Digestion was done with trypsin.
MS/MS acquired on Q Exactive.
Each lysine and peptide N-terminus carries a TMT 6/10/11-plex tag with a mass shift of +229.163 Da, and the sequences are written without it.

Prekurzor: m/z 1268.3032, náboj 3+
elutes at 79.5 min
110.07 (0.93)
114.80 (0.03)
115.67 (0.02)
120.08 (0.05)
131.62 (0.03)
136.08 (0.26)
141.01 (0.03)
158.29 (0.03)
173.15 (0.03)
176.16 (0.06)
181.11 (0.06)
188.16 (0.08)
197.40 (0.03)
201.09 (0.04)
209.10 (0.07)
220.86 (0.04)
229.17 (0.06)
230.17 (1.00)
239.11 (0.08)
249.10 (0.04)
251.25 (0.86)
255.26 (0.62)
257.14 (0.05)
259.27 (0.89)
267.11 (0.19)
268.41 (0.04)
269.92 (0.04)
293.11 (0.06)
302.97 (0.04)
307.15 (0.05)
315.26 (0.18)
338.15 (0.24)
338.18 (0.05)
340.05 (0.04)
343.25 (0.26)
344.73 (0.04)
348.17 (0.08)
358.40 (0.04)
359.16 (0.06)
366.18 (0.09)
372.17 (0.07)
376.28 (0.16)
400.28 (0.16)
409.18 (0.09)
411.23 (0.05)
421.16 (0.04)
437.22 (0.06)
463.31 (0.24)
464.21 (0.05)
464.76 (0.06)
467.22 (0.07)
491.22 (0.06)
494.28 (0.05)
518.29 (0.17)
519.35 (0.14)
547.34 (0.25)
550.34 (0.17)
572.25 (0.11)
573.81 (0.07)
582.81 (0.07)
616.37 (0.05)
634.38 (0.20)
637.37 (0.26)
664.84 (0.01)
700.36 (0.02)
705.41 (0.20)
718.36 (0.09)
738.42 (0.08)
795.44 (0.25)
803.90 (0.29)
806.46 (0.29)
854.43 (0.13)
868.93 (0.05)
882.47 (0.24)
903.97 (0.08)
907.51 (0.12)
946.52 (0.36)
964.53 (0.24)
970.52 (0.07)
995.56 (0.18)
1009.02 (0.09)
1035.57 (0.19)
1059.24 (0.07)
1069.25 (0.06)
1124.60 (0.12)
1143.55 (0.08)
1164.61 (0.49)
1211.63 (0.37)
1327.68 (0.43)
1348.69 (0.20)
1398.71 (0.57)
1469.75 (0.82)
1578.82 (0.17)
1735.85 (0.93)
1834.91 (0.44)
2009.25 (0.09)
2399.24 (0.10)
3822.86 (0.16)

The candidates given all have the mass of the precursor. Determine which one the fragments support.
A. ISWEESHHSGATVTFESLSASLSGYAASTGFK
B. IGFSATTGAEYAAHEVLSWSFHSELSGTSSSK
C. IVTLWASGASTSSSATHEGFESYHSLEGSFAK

The answer is B. b and y ions matched to peaks: 3 for A, 27 for B and 2 for C.

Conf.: 0.99
Fragment assignments: 110.07 = immonium H; 120.08 = immonium F; 136.08 = immonium Y; 181.11 = internal AH-CO; 201.09 = internal AE; 209.10 = internal AH; 230.17 = intact tag; 239.11 = internal HE-CO; 249.10 = internal HE-H2O; 267.11 = internal HE; 293.11 = internal EY; 315.26 = a1; 338.15 = internal AHE; 343.25 = b1; 348.17 = internal HEV-H2O; 359.16 = internal TGAE; 366.18 = internal HEV; 372.17 = internal SFH; 376.28 = y1; 400.28 = b2; 409.18 = internal AAHE; 437.22 = internal AHEV; 463.31 = y2; 467.22 = internal HSEL; 519.35 = a3; 547.34 = b3; 550.34 = y3; 616.37 = b4-H2O; 634.38 = b4; 637.37 = y4; 705.41 = b5; 738.42 = y5; 795.44 = y6; 803.90 = b14(2+); 806.46 = b6; 882.47 = y7; 907.51 = b7; 946.52 = b8-H2O; 964.53 = b8; 995.56 = y8; 1009.02 = b18-H2O(2+); 1035.57 = b9; 1124.60 = y9; 1164.61 = b10; 1211.63 = y10; 1327.68 = b11; 1348.69 = y11; 1398.71 = b12; 1469.75 = b13; 1735.85 = b15; 1834.91 = b16